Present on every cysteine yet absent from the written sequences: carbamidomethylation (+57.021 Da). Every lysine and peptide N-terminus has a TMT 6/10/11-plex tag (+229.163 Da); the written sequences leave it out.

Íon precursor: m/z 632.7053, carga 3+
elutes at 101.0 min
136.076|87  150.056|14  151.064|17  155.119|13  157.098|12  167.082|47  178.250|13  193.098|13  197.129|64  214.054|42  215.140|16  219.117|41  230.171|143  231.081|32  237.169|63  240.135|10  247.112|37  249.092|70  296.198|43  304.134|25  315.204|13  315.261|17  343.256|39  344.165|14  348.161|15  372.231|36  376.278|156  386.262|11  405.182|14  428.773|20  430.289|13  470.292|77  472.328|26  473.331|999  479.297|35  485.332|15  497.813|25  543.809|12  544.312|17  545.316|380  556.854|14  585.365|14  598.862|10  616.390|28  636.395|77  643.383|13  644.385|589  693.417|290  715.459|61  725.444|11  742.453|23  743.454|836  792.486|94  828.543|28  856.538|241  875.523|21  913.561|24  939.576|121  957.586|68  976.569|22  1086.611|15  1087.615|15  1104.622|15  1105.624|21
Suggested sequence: LSDVVITM(+15.99)VGYPK
Confidence: 99%
Elemental formula: C81[13C]8H148N16[15N]2O24S
Monoisotopic mass: 1895.0844 Da
Share of listed intensity explained: 88%
Bond coverage: 12 of 12
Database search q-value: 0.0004
Source protein: 6-phosphogluconate dehydrogenase NAD-binding (Dhaf_1318, B8G256)
Protein positions: 61-73
Taxon: Desulfitobacterium hafniense
Measured neutral mass: 1895.094 Da
Labelled peaks:
y1 +K	376.278
y2 +P	473.331
y2++	237.169
y3 +Y	636.395
y4 +G	693.417
y5 +V	792.486
b1 +L	343.256
b2 +S	430.289
b3 +D	545.316
b4 +V	644.385
b5 +V	743.454
b6 +I	856.538
b7 +T	957.586
b8 +M(+15.99)	1104.622
y6-CH4SO	875.523
y7-CH4SO	976.569
b5-H2O	725.444
b7-H2O	939.576
b8-H2O	1086.611
a1	315.261
a4	616.390
a5	715.459
a6	828.543
internal-VG	157.098
internal-IT-H2O	197.129
internal-IT	215.140
internal-M(+15.99)V-CO	219.117
internal-TM(+15.99)-H2O	231.081
internal-M(+15.99)V	247.112
internal-TM(+15.99)	249.092
internal-M(+15.99)VG	304.134
internal-TM(+15.99)V	348.161
internal-TM(+15.99)VG	405.182
imm Y	136.076
intact tag	230.171
b8-H2O iso1	1087.615

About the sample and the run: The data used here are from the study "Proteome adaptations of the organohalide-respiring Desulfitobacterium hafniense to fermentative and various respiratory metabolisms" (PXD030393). The sample comes from Desulfitobacterium hafniense DCB-2. Experimental condition: strain: DCB-2; material: cells; extract: OFF-Gel peptide fraction; fraction: 06. Enzyme used for proteolysis: trypsin. For these measurements the instrument was Orbitrap Fusion Lumos and fragmentation was done by HCD.